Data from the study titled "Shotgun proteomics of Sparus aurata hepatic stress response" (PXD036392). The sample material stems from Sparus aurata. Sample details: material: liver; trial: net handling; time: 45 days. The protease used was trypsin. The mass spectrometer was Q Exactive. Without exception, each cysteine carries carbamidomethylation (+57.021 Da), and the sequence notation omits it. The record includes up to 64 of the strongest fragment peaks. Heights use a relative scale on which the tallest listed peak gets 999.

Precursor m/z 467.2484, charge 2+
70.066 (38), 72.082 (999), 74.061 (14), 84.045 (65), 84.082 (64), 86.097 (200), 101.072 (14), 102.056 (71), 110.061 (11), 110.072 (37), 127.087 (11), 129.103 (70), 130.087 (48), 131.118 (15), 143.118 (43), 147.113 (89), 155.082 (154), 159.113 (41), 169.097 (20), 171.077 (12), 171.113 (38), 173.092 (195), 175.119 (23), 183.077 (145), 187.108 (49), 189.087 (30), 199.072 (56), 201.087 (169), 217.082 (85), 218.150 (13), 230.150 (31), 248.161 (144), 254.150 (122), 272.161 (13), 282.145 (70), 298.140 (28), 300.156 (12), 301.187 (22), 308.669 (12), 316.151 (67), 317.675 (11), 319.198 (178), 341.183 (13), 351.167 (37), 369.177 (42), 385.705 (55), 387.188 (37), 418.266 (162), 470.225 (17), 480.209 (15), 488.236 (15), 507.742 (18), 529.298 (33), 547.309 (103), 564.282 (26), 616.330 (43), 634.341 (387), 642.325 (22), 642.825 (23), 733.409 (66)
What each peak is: 147.113 = y1 +K, 248.161 = y2 +T, 319.198 = y3 +A, 418.266 = y4 +V, 547.309 = y5 +E, 634.341 = y6 +S, 317.675 = y6++, 733.409 = y7 +V, 201.087 = b2 +EA, 300.156 = b3 +V, 387.188 = b4 +S, 129.103 = y1-H2O, 130.087 = y1-NH3, 230.150 = y2-H2O, 301.187 = y3-H2O, 529.298 = y5-H2O, 616.330 = y6-H2O, 308.669 = y6-H2O++, 183.077 = b2-H2O, 282.145 = b3-H2O, 369.177 = b4-H2O, 102.056 = a1, 173.092 = a2, 272.161 = a3, 143.118 = internal-AV-CO, 159.113 = internal-VS-CO, 169.097 = internal-VS-H2O, 171.113 = internal-AV, 187.108 = internal-VS, 189.087 = internal-SE-CO, 199.072 = internal-SE-H2O, 217.082 = internal-SE, 298.140 = internal-VSE-H2O, 316.151 = internal-VSE, 72.082 = Imm-V, 74.061 = Imm-T, 84.045 = Imm-E-H2O, 84.082 = Imm-K-NH3
Candidates:
#1 EAVSEVATK - 0.99
Modifications: none | Molecular formula: C39H68N10O16 | Theoretical neutral mass: 932.4815 Da | Mass error: +0.8 ppm | Intensity explained: 81% | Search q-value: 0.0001 | Source protein: STEAP family member 4 (STEAP4, A0A671TTR3) | Precursor neutral mass: 932.482 Da